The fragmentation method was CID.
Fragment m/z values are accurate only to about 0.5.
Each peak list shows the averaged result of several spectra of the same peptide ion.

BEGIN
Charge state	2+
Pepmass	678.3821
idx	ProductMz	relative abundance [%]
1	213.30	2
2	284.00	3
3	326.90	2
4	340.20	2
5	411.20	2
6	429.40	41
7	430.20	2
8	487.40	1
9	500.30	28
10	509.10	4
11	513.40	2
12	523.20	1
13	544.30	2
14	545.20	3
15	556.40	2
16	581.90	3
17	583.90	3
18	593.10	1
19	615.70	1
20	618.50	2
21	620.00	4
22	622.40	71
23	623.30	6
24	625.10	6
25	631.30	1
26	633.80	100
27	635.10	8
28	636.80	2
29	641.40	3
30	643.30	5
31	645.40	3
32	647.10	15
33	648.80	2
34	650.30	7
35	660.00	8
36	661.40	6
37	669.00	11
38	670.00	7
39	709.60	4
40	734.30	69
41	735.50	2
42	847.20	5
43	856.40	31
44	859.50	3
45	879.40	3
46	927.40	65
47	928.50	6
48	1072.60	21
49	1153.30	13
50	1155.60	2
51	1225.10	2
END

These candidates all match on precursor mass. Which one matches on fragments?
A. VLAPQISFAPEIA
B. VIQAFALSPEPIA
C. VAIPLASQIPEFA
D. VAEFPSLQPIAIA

Choose A, VLAPQISFAPEIA. Compare the matched b and y ions: 14 for A, 4 for B, 2 for C and 3 for D.

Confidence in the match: 99%
Identified fragments: 622.40 = b6+; 734.30 = y7+; 927.40 = b9+; 429.40 = y4+; 856.40 = b8+; 500.30 = y5+; 1072.60 = y10+; 647.10 = y6+; 1153.30 = b11+; 669.00 = p-H2O++; 623.30 = b6+ isotope; 928.50 = b9+ isotope; 847.20 = y8+; 509.10 = b5+; 284.00 = b3+; 213.30 = b2+; 430.20 = y4+ isotope